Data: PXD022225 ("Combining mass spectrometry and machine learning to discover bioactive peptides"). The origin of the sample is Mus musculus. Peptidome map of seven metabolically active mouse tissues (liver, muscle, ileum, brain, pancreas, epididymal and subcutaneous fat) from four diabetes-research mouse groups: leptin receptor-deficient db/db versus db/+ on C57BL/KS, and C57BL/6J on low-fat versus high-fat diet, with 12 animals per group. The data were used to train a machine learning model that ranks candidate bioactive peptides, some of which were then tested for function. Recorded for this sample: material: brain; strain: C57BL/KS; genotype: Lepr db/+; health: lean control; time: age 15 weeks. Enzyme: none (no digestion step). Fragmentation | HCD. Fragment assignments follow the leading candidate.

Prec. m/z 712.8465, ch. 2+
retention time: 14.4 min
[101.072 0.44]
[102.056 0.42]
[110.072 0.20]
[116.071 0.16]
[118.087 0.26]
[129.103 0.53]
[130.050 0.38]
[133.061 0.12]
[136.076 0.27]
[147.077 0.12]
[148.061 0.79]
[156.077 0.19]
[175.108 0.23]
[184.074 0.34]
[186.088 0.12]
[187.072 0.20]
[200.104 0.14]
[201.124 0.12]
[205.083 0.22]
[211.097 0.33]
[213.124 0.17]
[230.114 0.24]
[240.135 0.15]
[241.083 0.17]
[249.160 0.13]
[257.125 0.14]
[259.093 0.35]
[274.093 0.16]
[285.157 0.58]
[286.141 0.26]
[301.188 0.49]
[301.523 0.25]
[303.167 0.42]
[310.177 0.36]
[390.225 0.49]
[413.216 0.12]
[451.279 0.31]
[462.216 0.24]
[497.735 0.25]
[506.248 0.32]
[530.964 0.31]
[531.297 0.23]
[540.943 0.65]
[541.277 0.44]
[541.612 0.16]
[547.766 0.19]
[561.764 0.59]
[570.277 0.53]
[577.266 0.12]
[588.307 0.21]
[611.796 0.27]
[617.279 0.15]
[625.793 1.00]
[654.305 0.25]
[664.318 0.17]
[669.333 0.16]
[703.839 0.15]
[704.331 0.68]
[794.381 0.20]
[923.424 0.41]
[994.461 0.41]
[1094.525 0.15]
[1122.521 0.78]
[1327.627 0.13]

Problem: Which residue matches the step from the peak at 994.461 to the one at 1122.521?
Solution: They sit 128.060 apart, and that matches glutamine (Q) (residue mass 128.059).

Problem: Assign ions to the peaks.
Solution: 101.072 immonium Q; 102.056 immonium E; 118.087 y1; 175.108 y2; 285.157 y3-H2O; 286.141 y3-NH3; 303.167 y3; 413.216 y4-H2O; 462.216 b8^2; 497.735 b9^2; 561.764 b10^2; 617.279 b11-NH3^2; 625.793 b11^2; 654.305 b12^2; 664.318 y12^2; 703.839 parent-H2O^2; 704.331 parent-NH3^2; 794.381 b7; 923.424 b8; 994.461 b9; 1094.525 a10; 1122.521 b10; 1327.627 y12

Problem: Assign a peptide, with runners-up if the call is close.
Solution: PPRQGEEEAQQGV (confident)

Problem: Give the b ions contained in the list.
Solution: b7, b8, b9, b10, b11 and b12.

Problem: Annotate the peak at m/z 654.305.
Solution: That's b12^2 at m/z 654.305, in other words the first 12 residues (PPRQGEEEAQQG), charge 2+.

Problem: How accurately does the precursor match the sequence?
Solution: theoretical_mz=712.8419; error=+6.5 ppm.

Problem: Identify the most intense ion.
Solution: m/z: 625.793 | Ion: b11^2 | Description: the first 11 residues (PPRQGEEEAQQ), charge 2+